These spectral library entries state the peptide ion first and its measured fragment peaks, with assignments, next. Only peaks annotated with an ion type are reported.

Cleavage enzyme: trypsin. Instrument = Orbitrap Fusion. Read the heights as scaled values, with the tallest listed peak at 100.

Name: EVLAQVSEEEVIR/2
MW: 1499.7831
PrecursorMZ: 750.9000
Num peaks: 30
157.133 7 LA-CO internal
175.118 13 y1
185.128 6 LA internal
200.102 10 AQ internal
201.123 25 a2
211.107 5 b2-H2O
229.118 35 b2
288.203 7 y2
299.172 5 AQV internal
313.187 14 LAQ internal
324.191 19 b3-H2O
342.201 14 b3
387.270 7 y3
395.228 14 b4-H2O
413.241 7 b4
516.314 5 y4
523.289 7 b5-H2O
535.780 9 y9-H2O^2+
541.298 7 b5
622.355 5 b6-H2O
640.366 5 b6
645.355 12 y5
774.400 16 y6
861.429 100 y7
942.483 5 y8-H2O
960.497 57 y8
1071.530 11 y9-NH3
1088.552 46 y9
1159.588 30 y10
1272.672 13 y11
How sure: 0.99

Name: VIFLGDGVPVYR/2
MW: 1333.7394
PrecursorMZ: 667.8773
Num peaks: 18
120.080 59 imm(F)
136.075 53 imm(Y)
143.117 21 LG-CO internal
171.112 17 LG internal
175.118 22 y1
185.164 56 a2
213.159 61 b2
230.077 10 GDG internal
233.164 27 IF-CO internal
261.159 15 IF internal
360.227 38 b3
534.303 48 y4
690.392 43 y6
702.375 9 b7
805.413 25 y7
862.440 100 y8
975.522 40 y9
1122.591 40 y10
How sure: 0.99

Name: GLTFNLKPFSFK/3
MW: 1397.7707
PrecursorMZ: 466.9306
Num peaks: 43
129.102 39 y1-H2O
130.086 7 y1-NH3
143.118 100 a2
147.112 11 y1
171.112 15 b2
200.139 7 NL-CO internal
217.134 3 PF-CO internal
221.128 52 TF-CO internal
226.155 3 KP internal
228.135 4 NL internal
231.113 3 TF-H2O internal
242.186 5 LK internal
245.128 3 PF internal
249.123 18 TF internal
262.118 8 FN internal
272.160 2 b3
294.181 11 y2
313.170 11 y5^2+
332.160 6 PFS internal
345.156 2 TFN-H2O internal
363.166 14 TFN internal
373.222 6 KPF internal
377.218 2 y6^2+
381.213 13 y3
460.926 8 prec-H2O^3+
476.250 4 LTFN internal
479.228 4 PFSF internal
482.268 6 y8-NH3^2+
490.782 24 y8^2+
515.262 7 b5-H2O
528.281 8 y4
564.316 29 y9^2+
605.832 5 y10-H2O^2+
607.324 9 y5-H2O
614.840 75 y10^2+
625.334 82 y5
628.344 7 b6-H2O
735.416 3 y6-H2O
753.428 24 y6
866.511 14 y7
962.552 2 y8-H2O
963.528 7 y8-NH3
980.553 27 y8
How sure: 0.99